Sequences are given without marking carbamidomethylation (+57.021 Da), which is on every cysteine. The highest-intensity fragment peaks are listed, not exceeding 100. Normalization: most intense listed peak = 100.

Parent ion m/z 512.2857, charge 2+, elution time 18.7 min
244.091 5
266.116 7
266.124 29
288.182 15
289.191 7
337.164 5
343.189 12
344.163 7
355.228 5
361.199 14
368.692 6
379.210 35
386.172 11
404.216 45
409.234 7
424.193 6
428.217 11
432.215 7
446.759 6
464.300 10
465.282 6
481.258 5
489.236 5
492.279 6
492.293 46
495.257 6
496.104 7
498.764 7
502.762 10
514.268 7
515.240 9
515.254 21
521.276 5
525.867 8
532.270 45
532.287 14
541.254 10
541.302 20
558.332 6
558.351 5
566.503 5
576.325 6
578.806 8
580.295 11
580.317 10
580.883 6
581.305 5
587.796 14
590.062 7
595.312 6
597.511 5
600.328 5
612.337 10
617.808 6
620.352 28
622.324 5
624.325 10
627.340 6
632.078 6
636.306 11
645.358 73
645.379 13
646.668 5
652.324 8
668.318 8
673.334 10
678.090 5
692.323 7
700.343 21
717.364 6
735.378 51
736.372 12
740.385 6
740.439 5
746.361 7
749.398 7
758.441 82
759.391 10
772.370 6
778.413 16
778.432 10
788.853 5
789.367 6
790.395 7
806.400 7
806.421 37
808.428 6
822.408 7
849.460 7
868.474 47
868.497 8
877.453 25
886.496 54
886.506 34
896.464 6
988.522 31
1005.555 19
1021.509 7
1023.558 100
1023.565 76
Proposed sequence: HQIIQN[+0.9840]AAK 0.99
Calculated mass: 1022.5509 Da
Cleavages seen: 8 of 8
Measured neutral mass: 1022.557 Da
Assigned peaks:
- parent, 1023.558
- y7, 758.441
- y6, 645.358
- y8, 886.496
- b6, 735.378
- b4, 492.293
- y4, 404.216
- y5, 532.270
- b7, 806.421
- b3, 379.210
- b2, 266.124
- b5, 620.352
- b8, 877.453
- b3-18, 361.199
- int(IQN[+0.9840]A), 428.217
- a4, 464.300
- y5-17, 515.240
- y3, 289.191
- a8, 849.460
- b6-18, 717.364

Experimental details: Organism(s): Chryseobacterium nematophagum. Experimental condition: material: culture supernatant (secreted proteins); time: overnight culture; extract: TCA precipitation. The digesting enzyme was trypsin. The spectra were recorded on timsTOF HT.